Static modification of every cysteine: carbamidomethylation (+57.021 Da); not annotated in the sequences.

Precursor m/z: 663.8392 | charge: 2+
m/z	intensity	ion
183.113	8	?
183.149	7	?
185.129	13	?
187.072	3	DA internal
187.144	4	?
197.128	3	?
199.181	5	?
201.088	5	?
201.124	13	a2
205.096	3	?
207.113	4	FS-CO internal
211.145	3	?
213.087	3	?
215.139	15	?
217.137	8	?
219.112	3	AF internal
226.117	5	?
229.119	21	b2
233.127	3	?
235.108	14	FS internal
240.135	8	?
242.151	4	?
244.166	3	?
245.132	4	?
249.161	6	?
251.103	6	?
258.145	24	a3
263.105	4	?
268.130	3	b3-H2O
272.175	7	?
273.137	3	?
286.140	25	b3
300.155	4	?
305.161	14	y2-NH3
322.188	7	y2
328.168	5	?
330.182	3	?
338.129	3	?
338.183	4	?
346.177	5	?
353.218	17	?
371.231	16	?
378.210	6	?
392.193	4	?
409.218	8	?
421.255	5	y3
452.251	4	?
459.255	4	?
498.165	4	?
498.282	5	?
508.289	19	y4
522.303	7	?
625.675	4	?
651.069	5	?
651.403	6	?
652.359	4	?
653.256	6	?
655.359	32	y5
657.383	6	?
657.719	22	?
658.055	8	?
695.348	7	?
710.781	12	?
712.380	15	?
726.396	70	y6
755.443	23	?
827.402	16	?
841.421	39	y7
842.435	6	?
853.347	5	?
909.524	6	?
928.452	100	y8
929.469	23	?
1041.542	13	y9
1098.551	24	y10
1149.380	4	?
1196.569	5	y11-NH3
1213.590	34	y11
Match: LDGLSDAFSVFR, confident
Formula: C60H91N15O19
Calculated monoisotopic mass: 1325.6616 Da
Precursor error: +1.7 ppm
Matched intensity: 54%
Backbone bonds with an ion: 10 of 11
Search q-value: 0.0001

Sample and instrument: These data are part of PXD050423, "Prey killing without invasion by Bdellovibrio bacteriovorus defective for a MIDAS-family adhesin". Sample conditions: organism: Escherichia coli prey with Bdellovibrio bacteriovorus predator; strain: B. bacteriovorus HD100 Δbd0875 on E. coli S17-1; material: empty bdelloplasts enriched by Percoll gradient; genotype: predator deletion of bd0875 (MIDAS adhesin). Proteins were subjected to digestion with trypsin. Spectra were acquired by HCD fragmentation; the instrument was Q Exactive.